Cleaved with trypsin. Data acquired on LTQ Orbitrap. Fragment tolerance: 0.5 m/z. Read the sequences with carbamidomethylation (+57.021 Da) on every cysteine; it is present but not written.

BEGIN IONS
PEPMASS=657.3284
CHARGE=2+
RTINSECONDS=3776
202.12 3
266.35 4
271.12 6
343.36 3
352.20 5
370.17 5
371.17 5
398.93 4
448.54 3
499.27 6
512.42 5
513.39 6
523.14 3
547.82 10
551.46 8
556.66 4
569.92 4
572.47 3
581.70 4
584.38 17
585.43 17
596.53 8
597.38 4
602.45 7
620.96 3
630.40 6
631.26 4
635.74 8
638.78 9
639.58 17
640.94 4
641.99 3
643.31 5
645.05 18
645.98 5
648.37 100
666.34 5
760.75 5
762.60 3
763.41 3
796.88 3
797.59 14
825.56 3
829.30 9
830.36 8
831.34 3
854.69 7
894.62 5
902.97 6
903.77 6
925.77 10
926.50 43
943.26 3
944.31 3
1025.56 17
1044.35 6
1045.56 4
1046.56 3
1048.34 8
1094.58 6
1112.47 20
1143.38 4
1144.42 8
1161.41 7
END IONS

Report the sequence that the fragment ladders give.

For precursor m/z 657.3284 and charge 2+: neutral mass 1312.642 Da.

y ladder (C-terminus first), start = water + proton (19.018):
y2 266.35: +247.33 = a gap that fits C(+57.02) + S (order open)
y4 551.46: +285.11 = a gap that fits E + R, or V + W (order open)
y5 666.34: +114.88 = D
y6 797.59: +131.25 = M
y7 926.50: +128.91 = E
y8 1025.56: +99.06 = V
y9 1112.47: +86.91 = S
End of the y ladder to MH+: 201.18 = a gap that fits N + S (order open)

b-ion ladder, read starting at the N-terminus, from a single proton (1.007):
b2 202.12: +201.11 = a gap that fits N + S (order open)
b(n) 763.41: +561.29 = an unassigned stretch
b(n) 1048.34: +284.93 = a gap that fits E + R, or V + W (order open)
b(n) 1161.41: +113.07 = L/I
Whole peptide (MH+, less water) minus the last b ion: 134.23 = an unassigned stretch

Sequence with mass gaps: (201.11 Da)SVEMD(284.93 Da)L(134.23 Da). Read L as L or I.

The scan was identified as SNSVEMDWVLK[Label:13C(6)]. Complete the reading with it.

201.11 Da is SN, whose residues add up to 201.075.
284.93 Da is WV, whose residues add up to 285.148.
134.23 Da is K[Label:13C(6)], whose residues add up to 134.115.
Total: 1312.643 Da calculated, 1312.642 Da from the precursor.

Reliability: 99%
Peak assignments: 926.50: y7, 1112.47: y9, 1025.56: y8, 797.59: y6, 547.82: y9-H2O^2+, 1048.34: b9, 551.46: y4, 1144.42: b10-NH3, 1161.41: b10, 630.40: b6-H2O, 271.12: b3-H2O, 499.27: b5-H2O, 1094.58: y9-H2O, 370.17: b4-H2O, 666.34: y5, 266.35: y2, 202.12: b2, 763.41: b7